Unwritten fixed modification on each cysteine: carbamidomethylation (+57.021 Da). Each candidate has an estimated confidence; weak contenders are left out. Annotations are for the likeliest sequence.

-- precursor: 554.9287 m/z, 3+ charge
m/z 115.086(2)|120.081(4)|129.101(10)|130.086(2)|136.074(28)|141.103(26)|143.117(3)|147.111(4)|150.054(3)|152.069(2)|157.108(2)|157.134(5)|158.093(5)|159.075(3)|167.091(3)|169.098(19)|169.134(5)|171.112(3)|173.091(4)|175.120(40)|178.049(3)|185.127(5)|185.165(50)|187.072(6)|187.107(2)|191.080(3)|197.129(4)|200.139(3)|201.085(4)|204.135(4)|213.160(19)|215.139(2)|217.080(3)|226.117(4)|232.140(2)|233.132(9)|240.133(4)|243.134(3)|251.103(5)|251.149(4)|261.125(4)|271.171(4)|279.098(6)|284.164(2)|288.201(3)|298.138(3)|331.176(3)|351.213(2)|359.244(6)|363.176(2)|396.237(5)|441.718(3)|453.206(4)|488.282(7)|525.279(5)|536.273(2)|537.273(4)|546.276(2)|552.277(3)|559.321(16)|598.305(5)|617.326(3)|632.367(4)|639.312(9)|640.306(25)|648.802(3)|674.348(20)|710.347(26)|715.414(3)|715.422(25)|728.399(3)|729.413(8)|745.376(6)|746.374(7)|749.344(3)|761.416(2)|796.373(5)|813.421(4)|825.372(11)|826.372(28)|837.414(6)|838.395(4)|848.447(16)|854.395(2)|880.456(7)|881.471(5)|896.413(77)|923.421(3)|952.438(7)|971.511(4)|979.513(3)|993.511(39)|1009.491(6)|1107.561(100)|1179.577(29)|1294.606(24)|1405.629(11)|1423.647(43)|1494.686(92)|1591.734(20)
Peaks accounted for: 175.120 y1 | 715.422 y6 | 993.511 y8 | 1179.577 y10 | 1294.606 y11 | 1423.647 y12 | 1494.686 y13 | 1591.734 y14 | 796.373 y14^2 | 169.098 b2 | 240.133 b3 | 157.108 y1-H2O | 158.093 y1-NH3 | 813.421 y7-NH3 | 1405.629 y12-H2O | 141.103 a2 | 298.138 internal PAE | 136.074 Imm-Y
Assignment: APAEDADYDAEALRR, 0.99
Modified residues: none
Calculated mass: 1661.7645 Da
Precursor mass error: -0.2 ppm
Intensity explained: 38%
Bonds covered: 8 of 14
Protein: Probable cytosol aminopeptidase (pepA, A0ABY3Z7W7)
Location: 85-99
Taxon: Streptomyces rimosus

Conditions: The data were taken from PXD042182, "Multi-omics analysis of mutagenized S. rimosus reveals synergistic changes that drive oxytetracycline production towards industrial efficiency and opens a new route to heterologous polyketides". Sample species: Streptomyces rimosus subsp. rimosus. Recorded for this sample: material: cells. The digesting enzyme was trypsin. Instrument for these spectra: Q Exactive HF. Note that fragments of known charge are reported as if singly charged.